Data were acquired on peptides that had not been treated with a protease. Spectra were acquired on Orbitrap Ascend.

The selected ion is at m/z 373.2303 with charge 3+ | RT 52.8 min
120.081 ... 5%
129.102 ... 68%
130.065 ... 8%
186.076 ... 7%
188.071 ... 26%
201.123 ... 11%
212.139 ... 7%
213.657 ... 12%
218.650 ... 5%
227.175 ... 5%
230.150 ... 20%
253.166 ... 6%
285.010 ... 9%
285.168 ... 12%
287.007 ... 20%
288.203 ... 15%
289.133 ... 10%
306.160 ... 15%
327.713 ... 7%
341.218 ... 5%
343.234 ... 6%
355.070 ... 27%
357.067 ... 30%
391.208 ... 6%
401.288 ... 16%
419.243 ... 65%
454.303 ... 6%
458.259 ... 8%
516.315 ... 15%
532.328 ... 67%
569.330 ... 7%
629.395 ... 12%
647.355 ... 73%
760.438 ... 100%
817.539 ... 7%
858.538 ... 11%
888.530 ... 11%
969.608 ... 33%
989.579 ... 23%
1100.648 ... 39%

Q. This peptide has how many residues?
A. It contains 9 residues.

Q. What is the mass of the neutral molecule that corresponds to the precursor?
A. 1116.669 Da, calculated as (m/z − 1.00728) × 3.

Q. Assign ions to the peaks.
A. y2 at 306.160, y3 at 419.243, y4 at 532.328, y5 at 647.355, y6 at 760.438, y7 at 888.530, y8 at 989.579, b2 at 230.150, y2-NH3 at 289.133, b2-H2O at 212.139, b3-NH3 at 341.218, b4-NH3 at 454.303, b5-NH3 at 569.330, b5-NH3²⁺ at 285.168, int(II) at 227.175, int(TKI) at 343.234, int(TKID) at 458.259

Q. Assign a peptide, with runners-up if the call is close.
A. KTKIDIIRM, probability 99%